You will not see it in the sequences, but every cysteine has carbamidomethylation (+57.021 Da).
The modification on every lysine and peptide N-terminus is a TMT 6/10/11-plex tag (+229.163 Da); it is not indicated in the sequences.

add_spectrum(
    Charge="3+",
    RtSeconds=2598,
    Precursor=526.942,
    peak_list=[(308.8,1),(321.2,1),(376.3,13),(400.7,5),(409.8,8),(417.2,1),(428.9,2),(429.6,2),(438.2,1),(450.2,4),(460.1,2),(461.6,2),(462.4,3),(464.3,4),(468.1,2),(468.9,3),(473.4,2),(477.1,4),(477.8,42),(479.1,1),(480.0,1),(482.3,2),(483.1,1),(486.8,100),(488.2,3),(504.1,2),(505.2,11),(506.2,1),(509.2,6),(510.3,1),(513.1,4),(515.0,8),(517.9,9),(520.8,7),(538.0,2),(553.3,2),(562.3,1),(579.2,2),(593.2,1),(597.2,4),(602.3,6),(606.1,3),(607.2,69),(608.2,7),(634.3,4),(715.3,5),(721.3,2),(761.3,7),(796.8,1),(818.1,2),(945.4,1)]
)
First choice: S[+79.9663]PLPGPSEEK - 0.99
Calculated mass: 1577.8108 Da; Explained intensity: 76%; Cleavages seen: 5 of 9; Source protein: Chromatin assembly factor 1 subunit B (CHAF1B, Q13112); Position in protein: 458-467; Species: Homo sapiens; Measured neutral mass: 1577.804 Da; Residues whose order the peaks leave open: S1-L3, P4-G5, P6-S7
Peak annotations: y1 = 376.3, y5-H2O^2 = 400.7, y5^2 = 409.8, b7-H2O^2 = 464.3, y7-H2O^2 = 477.8, y7^2 = 486.8, y2-NH3 = 488.2, y2 = 505.2, y2 13C = 506.2, b3-H3PO4 = 509.2, b3-H3PO4 13C = 510.3, b9^2 = 602.3, b3 = 607.2, b3 13C = 608.2, y3 = 634.3, b5 = 761.3, b7 = 945.4

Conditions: Sample from Homo sapiens. Digested with trypsin. Spectra were acquired by CID fragmentation; the instrument was Orbitrap Fusion Lumos. MS2 resolution: low (0.5 m/z tolerance).